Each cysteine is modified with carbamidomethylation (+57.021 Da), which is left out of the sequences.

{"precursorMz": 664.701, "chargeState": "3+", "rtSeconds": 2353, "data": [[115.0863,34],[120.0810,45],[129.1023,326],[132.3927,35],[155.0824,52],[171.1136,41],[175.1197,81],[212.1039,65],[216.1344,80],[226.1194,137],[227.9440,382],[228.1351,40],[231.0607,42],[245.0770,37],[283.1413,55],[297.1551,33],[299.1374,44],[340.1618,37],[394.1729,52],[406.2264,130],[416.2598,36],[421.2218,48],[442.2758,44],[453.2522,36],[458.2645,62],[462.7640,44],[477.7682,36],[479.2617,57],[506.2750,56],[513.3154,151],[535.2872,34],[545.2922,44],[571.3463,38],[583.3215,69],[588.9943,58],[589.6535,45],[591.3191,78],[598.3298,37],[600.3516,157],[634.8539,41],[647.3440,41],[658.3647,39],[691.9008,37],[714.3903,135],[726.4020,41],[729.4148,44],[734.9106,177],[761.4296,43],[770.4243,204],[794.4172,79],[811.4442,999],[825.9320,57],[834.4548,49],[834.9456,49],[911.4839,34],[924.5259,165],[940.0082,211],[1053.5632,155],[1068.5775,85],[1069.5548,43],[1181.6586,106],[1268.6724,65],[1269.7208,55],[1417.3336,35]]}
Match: LGGPQASLSKELPNSPLQR
Conf.: secure, 99%
Modifications: none
Formula: C86H146N26O28
Monoisotopic mass: 1991.0800 Da
Measured neutral mass: 1991.081 Da
Order not fixed by the main ion series: S7-L8, L17-Q18
Interpreted peaks: 811.4442 [b(9)] | 940.0082 [y(18)++] | 770.4243 [y(14)++] | 734.9106 [y(13)++] | 924.5259 [y(8)] | 600.3516 [y(5)] | 1053.5632 [y(9)] | 513.3154 [y(4)] | 226.1194 [int(PQ)] | 714.3903 [y(6)] | 406.2264 [y(7)++] | 1181.6586 [b(12)] | 1068.5775 [b(11)] | 175.1197 [y(1)] | 216.1344 [int(SK)] | 794.4172 [b(9)-NH3] | 591.3191 [b(12)++] | 583.3215 [y(5)-NH3] | 212.1039 [int(PN)] | 1268.6724 [y(11)] | 458.2645 [int(LSKE)] | 588.9943 [y(16)+++] | 825.9320 [y(15)-NH3++] | 506.2750 [b(6)-H2O] | 283.1413 [int(GPQ)] | 155.0824 [int(GP)] | 834.4548 [y(15)++] | 299.1374 [int(PNS)] | 462.7640 [y(8)++] | 761.4296 [y(14)-H2O++] | 171.1136 [b(2)] | 726.4020 [y(13)-NH3++] | 634.8539 [y(11)++] | 228.1351 [b(3)] | 340.1618 [int(GGPQ)] | 416.2598 [y(3)] | 453.2522 [b(5)] | 911.4839 [y(17)++] | 297.1551 [int(PQA)]

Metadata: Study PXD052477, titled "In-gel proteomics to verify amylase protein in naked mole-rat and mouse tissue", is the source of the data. The study covers Mus musculus and Heterocephalus glaber. Sample conditions: extract: in-gel tryptic digest. Proteins were digested with trypsin. Acquisition details: instrument Orbitrap Exploris 480, fragmentation HCD.